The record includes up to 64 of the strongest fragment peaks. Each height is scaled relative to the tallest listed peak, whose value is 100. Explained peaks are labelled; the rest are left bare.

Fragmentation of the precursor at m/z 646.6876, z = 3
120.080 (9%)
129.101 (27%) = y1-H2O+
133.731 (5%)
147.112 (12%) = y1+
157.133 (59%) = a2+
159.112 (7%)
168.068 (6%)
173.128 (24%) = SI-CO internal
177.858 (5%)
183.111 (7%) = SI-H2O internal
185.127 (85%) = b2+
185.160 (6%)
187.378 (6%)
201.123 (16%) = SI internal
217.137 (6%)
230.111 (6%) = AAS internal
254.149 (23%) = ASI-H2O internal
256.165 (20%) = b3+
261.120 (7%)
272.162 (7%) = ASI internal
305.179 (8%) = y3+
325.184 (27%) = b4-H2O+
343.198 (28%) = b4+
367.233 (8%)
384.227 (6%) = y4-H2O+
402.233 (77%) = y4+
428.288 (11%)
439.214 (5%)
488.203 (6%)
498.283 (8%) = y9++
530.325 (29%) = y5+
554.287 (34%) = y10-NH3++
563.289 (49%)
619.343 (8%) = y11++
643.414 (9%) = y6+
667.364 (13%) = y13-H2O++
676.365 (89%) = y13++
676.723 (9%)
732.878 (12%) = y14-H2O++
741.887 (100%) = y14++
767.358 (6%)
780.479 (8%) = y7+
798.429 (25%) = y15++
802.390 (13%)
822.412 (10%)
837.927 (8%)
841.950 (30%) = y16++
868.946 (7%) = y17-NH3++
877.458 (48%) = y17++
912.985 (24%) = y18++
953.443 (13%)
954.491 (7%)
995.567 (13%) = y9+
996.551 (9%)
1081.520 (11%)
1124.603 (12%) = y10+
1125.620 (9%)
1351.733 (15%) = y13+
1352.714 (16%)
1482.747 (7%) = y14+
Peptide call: LAASIMGGLENTHIKPGTK
P(correct): 99%
Also possible: none close
Modifications: none
Calculated mass: 1937.0404 Da
Backbone bonds with an ion: 15 of 18
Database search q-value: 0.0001
Species: Caenorhabditis elegans

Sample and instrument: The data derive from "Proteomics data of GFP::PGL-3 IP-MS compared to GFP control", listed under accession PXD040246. Sampled organism(s): Caenorhabditis elegans. enzyme=trypsin. Mass spectrometer Orbitrap Exploris 480, fragmentation HCD.